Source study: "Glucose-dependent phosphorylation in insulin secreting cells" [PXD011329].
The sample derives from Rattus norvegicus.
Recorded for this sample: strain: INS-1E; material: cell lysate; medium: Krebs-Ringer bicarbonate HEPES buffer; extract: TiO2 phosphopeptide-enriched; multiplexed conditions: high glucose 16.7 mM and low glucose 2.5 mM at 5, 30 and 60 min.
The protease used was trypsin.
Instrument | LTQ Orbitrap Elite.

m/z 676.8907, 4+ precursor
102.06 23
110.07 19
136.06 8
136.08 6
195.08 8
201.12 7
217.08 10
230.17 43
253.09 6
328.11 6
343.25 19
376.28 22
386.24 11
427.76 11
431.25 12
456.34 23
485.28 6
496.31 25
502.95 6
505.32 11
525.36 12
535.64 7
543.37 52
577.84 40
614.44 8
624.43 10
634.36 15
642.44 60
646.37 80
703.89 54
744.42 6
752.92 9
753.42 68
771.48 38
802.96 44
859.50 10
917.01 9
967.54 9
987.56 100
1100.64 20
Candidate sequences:
#1 [+229.1629]-LISVETDIVVDHYK[+229.1629]EEK[+229.1629], probability 99%
Mods: a TMT 6/10/11-plex tag on the N-terminus, a TMT 6/10/11-plex tag on K14 and a TMT 6/10/11-plex tag on K17; Monoisotopic mass: 2703.5303 Da; Mass error: +1.2 ppm; Share of listed intensity explained: 93%; Cleavages seen: 16 of 16; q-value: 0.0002; Source protein: Heat shock protein 75 kDa, mitochondrial (Trap1, Q5XHZ0); Residues: 549-565; Measured neutral mass: 2703.534 Da; Residues the ladder does not order: none
Assigned peaks: 102.06 (immonium E), 110.07 (immonium H), 136.08 (immonium Y), 201.12 (internal IS), 217.08 (internal TD), 230.17 (cleaved tag), 253.09 (internal DH), 343.25 (b1), 376.28 (y1), 431.25 (y6(3+)), 456.34 (b2), 496.31 (y4(2+)), 505.32 (y2), 525.36 (b3-H2O), 535.64 (y9(3+)), 543.37 (b3), 577.84 (y5(2+)), 614.44 (a4), 624.43 (b4-H2O), 634.36 (y3), 642.44 (b4), 646.37 (y6(2+)), 703.89 (y7(2+)), 744.42 (y8-H2O(2+)), 753.42 (y8(2+)), 771.48 (b5), 802.96 (y9(2+)), 859.50 (y10(2+)), 917.01 (y11(2+)), 967.54 (y12(2+)), 987.56 (b7), 1100.64 (b8)